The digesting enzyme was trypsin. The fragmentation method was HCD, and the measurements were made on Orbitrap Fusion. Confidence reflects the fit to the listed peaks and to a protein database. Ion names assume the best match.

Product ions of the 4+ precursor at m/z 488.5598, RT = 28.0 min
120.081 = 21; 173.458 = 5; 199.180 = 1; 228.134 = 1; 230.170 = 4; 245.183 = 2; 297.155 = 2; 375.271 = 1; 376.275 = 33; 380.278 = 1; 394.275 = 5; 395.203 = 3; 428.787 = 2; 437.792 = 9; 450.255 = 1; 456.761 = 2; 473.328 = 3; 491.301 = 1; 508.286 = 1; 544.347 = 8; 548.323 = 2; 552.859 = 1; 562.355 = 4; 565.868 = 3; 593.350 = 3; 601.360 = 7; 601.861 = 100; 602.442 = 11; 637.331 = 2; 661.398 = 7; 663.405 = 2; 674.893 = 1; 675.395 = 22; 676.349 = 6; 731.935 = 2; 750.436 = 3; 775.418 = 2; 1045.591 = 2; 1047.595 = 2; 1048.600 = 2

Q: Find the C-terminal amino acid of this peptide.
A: K = lysine.

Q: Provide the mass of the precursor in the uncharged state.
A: 1950.210 Da, calculated as (m/z − 1.00728) × 4.

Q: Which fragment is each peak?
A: 376.275 = y1, 245.183 = y2++, 602.442 = y3, 394.275 = b3++, 437.792 = b4++, 544.347 = b6++, 601.861 = b7++, 675.395 = b8++, 731.935 = b9++, 428.787 = b4-H2O++, 593.350 = b7-NH3++, 120.081 = Imm-F, 230.170 = cleaved tag

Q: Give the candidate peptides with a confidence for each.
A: [+229.1629]-SK[+229.1629]ISVNDFIIK[+229.1629] (0.99)

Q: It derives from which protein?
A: Dihydrolipoyllysine-residue acetyltransferase component of pyruvate dehydrogenase complex, mitochondrial (DLAT, P10515), residues 472 to 482.

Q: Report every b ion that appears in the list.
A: b3, b4, b6, b7, b8 and b9.

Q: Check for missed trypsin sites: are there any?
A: After K2; 1 in total.

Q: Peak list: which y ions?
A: y1, y2 and y3.